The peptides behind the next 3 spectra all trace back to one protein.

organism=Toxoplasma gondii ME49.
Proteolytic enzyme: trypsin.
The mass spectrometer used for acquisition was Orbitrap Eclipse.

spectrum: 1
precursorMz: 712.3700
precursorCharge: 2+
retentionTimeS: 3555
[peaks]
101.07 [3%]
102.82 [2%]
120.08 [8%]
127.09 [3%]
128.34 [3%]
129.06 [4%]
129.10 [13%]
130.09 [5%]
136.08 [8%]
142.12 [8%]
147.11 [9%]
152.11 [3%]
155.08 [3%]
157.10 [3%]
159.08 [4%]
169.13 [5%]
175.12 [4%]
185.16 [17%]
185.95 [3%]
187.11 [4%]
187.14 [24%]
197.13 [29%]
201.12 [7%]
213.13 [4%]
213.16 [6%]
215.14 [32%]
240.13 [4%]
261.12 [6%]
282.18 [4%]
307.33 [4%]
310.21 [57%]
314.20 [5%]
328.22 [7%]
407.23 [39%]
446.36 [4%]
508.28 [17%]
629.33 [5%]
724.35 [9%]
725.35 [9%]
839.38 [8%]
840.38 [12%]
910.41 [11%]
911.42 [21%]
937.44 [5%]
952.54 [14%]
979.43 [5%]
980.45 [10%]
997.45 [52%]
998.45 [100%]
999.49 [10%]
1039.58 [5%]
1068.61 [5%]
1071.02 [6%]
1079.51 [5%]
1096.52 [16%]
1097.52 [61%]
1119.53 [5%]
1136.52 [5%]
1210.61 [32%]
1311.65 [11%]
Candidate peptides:
  LTLVSADTDTPYK, 99%
Identified fragments: 129.10 -> y1-18, 130.09 -> y1-17, 136.08 -> imm(Y), 147.11 -> y1, 159.08 -> SA internal, 185.16 -> LV-28 internal, 187.11 -> VS internal, 187.14 -> a2, 197.13 -> b2-18, 213.16 -> LV internal, 215.14 -> b2, 261.12 -> PY internal, 310.21 -> b3-18, 314.20 -> TLV internal, 328.22 -> b3, 407.23 -> y3, 508.28 -> y4, 724.35 -> y6, 839.38 -> y7, 910.41 -> y8, 979.43 -> y9-18, 997.45 -> y9, 999.49 -> b10-18, 1096.52 -> y10

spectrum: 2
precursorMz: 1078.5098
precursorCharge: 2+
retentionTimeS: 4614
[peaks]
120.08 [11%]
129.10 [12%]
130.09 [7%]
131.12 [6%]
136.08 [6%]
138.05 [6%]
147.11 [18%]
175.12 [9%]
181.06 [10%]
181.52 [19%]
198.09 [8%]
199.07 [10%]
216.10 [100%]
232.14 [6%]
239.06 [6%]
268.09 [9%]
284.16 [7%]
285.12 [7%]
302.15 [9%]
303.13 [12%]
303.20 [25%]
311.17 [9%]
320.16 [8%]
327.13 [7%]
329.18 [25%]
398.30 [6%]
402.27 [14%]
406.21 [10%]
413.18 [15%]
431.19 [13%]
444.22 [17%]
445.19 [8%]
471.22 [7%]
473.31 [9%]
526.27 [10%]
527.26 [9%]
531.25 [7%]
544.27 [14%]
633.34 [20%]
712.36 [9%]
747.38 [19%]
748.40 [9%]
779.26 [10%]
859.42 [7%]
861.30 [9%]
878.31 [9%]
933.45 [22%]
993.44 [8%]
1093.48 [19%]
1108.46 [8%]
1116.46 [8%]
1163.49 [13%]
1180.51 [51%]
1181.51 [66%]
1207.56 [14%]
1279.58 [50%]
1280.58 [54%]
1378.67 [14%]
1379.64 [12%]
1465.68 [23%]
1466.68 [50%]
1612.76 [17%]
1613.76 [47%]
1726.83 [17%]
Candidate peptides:
  SQSQLFSVVSC[Carbamidomethyl]GENC[Carbamidomethyl]AVGVK, 99%
Identified fragments: 120.08 -> imm(F), 129.10 -> y1-18, 130.09 -> y1-17, 147.11 -> y1, 198.09 -> b2-18, 199.07 -> b2-17, 216.10 -> b2, 285.12 -> b3-18, 303.13 -> b3, 303.20 -> y3, 311.17 -> SQL-18 internal, 329.18 -> SQL internal, 402.27 -> y4, 413.18 -> b4-18, 431.19 -> b4, 473.31 -> y5, 526.27 -> b5-18, 527.26 -> b5-17, 544.27 -> b5, 633.34 -> y6, 747.38 -> y7, 859.42 -> b8-18, 933.45 -> y9, 1093.48 -> y10, 1163.49 -> y11-17, 1180.51 -> y11, 1181.51 -> y11 13C, 1279.58 -> y12, 1280.58 -> b12, 1378.67 -> y13, 1465.68 -> y14, 1612.76 -> y15

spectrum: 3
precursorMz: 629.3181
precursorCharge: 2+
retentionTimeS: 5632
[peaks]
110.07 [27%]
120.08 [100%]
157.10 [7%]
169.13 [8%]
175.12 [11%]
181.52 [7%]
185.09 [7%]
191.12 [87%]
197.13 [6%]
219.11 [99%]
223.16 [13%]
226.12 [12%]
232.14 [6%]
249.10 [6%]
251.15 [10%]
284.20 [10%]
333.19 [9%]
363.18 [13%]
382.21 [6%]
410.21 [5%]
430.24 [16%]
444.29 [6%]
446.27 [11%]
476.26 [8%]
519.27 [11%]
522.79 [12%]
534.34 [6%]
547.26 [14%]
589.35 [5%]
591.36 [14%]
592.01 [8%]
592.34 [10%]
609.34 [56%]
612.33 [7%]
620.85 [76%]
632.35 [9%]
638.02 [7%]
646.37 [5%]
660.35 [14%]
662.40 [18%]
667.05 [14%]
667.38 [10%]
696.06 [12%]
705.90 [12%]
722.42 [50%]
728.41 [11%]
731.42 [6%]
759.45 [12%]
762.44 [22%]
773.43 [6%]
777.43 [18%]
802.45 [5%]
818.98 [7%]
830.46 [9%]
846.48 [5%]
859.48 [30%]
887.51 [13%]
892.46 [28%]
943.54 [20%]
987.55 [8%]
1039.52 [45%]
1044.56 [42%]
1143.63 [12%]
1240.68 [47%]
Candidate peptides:
  AFFDDAFVLGR, 99%
Identified fragments: 120.08 -> imm(F), 175.12 -> y1, 191.12 -> a2, 219.11 -> b2, 232.14 -> y2, 444.29 -> y4, 591.36 -> y5, 662.40 -> y6, 777.43 -> y7, 892.46 -> y8, 1039.52 -> y9

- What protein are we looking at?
  Selenide, water dikinase (TGME49_280560, A0A125YUJ3).

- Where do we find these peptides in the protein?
  LTLVSADTDTPYK (47-59), SQSQLFSVVSCGENCAVGVK (553-572), AFFDDAFVLGR (898-908).

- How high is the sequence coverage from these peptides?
  They account for 44 of the protein's 1298 residues (3%).